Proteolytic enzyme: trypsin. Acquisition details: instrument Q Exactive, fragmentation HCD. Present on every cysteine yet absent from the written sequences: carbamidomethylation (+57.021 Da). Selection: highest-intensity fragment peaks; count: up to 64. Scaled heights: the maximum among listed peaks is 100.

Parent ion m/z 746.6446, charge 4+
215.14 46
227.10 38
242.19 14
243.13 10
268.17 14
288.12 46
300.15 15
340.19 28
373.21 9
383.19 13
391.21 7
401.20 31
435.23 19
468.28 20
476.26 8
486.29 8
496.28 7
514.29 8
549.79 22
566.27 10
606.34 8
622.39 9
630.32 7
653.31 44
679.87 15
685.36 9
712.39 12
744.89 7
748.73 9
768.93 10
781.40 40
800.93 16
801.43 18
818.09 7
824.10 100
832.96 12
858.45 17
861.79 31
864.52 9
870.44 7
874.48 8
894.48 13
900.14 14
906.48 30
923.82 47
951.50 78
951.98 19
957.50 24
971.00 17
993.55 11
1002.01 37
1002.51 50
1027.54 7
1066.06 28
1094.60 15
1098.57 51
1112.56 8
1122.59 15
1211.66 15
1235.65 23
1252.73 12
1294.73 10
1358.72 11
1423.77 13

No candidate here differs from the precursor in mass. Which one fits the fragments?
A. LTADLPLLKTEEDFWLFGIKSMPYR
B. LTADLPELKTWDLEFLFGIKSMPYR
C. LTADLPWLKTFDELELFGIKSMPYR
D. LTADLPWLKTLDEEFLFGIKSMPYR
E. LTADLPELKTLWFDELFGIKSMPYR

LTADLPELKTWDLEFLFGIKSMPYR, candidate B.

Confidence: 99%
Identified fragments: b2+ = 215.14, int(PE) = 227.10, int(LK) = 242.19, int(EL) = 243.13, b3-H2O+ = 268.17, int(TAD) = 288.12, int(ADL) = 300.15, int(LPE) = 340.19, a4+ = 373.21, b4-H2O+ = 383.19, y6++ = 391.21, b4+ = 401.20, y3+ = 435.23, int(PELK) = 468.28, y8++ = 476.26, a5+ = 486.29, b5-H2O+ = 496.28, b5+ = 514.29, y9++ = 549.79, y4+ = 566.27, y10++ = 606.34, y5+ = 653.31, y11++ = 679.87, y18+++ = 748.73, y6+ = 781.40, y13++ = 800.93, y13++ isotope = 801.43, y20+++ = 824.10, y14++ = 858.45, y21+++ = 861.79, y7+ = 894.48, y22+++ = 900.14, y23+++ = 923.82, y8+ = 951.50, y24+++ = 957.50, y16++ = 1002.01, y16++ isotope = 1002.51, y17++ = 1066.06, y9+ = 1098.57, y18++ = 1122.59, y10+ = 1211.66, y20++ = 1235.65, y11+ = 1358.72